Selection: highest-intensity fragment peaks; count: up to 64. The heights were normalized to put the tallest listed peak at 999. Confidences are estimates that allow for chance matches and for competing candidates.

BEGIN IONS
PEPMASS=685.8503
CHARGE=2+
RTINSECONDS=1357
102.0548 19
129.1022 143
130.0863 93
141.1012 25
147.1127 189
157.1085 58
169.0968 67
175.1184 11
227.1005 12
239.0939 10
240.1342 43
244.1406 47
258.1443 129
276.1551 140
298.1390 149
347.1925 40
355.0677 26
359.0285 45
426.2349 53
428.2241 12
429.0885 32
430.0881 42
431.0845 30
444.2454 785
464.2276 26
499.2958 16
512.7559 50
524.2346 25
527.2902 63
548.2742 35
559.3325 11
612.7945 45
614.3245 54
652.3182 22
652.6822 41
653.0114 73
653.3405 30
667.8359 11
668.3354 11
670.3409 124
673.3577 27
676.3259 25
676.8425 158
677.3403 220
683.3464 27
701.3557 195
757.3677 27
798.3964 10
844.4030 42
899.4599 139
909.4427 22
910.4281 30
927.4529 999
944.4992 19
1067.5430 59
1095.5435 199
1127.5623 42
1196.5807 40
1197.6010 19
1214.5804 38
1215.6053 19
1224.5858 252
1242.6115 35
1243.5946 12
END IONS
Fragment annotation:
- 147.1127: y1 +K
- 276.1551: y2 +E
- 347.1925: y3 +A
- 444.2454: y4 +P
- 670.3409: y6 +PE
- 757.3677: y7 +S
- 844.4030: y8 +S
- 1127.5623: y11 +PSV
- 1214.5804: y12 +S
- 244.1406: b2 +RS
- 428.2241: b4 +PS
- 527.2902: b5 +V
- 614.3245: b6 +S
- 701.3557: b7 +S
- 927.4529: b9 +PE
- 464.2276: b9 2+
- 512.7559: b10 2+ +P
- 1095.5435: b11 +A
- 548.2742: b11 2+
- 1224.5858: b12 +E
- 612.7945: b12 2+
- 129.1022: y1-H2O
- 130.0863: y1-NH3
- 258.1443: y2-H2O
- 426.2349: y4-H2O
- 1196.5807: y12-H2O
- 683.3464: b7-H2O
- 909.4427: b9-H2O
- 910.4281: b9-NH3
- 499.2958: a5
- 673.3577: a7
- 899.4599: a9
- 1067.5430: a11
- 676.8425: precursor-H2O 2+
- 677.3403: precursor-NH3 2+
- 141.1012: internal-PA-CO
- 169.0968: internal-PA
- 227.1005: internal-PE
- 298.1390: internal-EPA
- 524.2346: internal-PEPAE
- 102.0548: E immonium
Putative peptide: RSPSVSSPEPAEK
Estimated probability: 99%
Mods: none | Chemical formula: C57H95N17O22 | Theoretical neutral mass: 1369.6838 Da | Explained intensity: 88% | Taxon: Homo sapiens | Stretches of unproven order: P3-S4, P8-E9

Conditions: The origin of the sample is Homo sapiens. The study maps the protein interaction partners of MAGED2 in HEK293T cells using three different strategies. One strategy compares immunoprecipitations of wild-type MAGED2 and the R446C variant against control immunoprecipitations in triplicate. Conditions of this sample: strain: HEK293T; material: cells. Protein digestion was performed with trypsin. The fragments were produced by HCD.